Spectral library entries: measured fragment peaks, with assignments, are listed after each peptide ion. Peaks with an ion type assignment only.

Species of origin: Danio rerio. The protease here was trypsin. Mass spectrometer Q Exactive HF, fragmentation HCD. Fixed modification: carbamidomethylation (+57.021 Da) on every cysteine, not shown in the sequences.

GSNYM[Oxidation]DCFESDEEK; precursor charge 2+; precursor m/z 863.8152
[
* 147.112[32] y1+
* 258.145[36] y2-H2O+
* 259.105[44] b3+
* 276.157[33] y2+
* 394.171[56] a4+
* 422.168[31] b4+
* 607.258[86] y5+
* 736.302[37] y6+
* 883.375[42] y7+
* 1043.394[39] y8+
* 1158.428[100] y9+
* 1241.462[48] y10-CH4SO+
* 1305.444[61] y10+
]
Probability correct: 0.99

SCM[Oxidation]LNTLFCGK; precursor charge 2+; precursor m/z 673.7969
[
* 147.113[50] y1+
* 204.135[31] y2+
* 248.071[80] b2+
* 364.164[32] y3+
* 395.105[42] b3+
* 511.230[68] y4+
* 624.320[34] y5+
* 725.365[41] y6+
* 839.405[100] y7+
* 952.490[92] y8+
* 1099.528[54] y9+
]
Probability correct: 0.99